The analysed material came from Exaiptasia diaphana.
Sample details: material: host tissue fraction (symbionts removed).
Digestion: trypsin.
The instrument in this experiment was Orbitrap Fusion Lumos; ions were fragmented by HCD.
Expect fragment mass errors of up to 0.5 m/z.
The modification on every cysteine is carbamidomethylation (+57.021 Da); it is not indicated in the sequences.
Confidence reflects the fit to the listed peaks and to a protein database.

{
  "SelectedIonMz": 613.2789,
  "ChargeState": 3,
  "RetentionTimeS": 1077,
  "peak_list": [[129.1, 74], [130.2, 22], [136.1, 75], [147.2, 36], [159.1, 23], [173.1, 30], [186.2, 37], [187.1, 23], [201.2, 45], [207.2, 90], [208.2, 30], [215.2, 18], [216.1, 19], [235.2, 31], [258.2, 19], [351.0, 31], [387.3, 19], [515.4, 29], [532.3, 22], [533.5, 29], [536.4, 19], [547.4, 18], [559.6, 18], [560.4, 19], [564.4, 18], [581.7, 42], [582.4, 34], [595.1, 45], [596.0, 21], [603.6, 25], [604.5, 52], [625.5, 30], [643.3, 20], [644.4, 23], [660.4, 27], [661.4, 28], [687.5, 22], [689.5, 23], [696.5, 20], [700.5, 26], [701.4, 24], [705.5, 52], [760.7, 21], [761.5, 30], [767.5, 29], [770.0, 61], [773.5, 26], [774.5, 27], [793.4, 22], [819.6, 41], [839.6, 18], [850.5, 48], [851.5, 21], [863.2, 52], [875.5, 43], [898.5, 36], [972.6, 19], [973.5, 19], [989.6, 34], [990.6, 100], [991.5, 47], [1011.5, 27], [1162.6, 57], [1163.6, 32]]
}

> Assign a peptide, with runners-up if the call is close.
LSVECSPSQGPCCTKK, 99%

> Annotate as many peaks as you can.
y1-H2O (129.1), y13(2+) (770.0), y10 (1162.6), y12(2+) (705.5), y15(2+) (863.2), y7 (850.5), b2 (201.2), y10(2+) (581.7), y14(2+) (819.6), y1 (147.2), y10 13C (1163.6), y11(2+) (625.5), a2 (173.1), y9(2+) (533.5), b7 (773.5), y6 (793.4), y7 13C (851.5), y5 (696.5), y2-NH3 (258.2), y4 (536.4)

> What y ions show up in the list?
y1, y4, y5, y6, y7, y9, y10, y11, y12, y13, y14 and y15.

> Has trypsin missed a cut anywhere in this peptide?
Yes; the enzyme missed 1, after K15.

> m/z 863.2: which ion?
Peak m/z 863.2 -> y15(2+): the last 15 residues (SVECSPSQGPCCTKK), charge 2+.

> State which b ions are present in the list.
b2 and b7.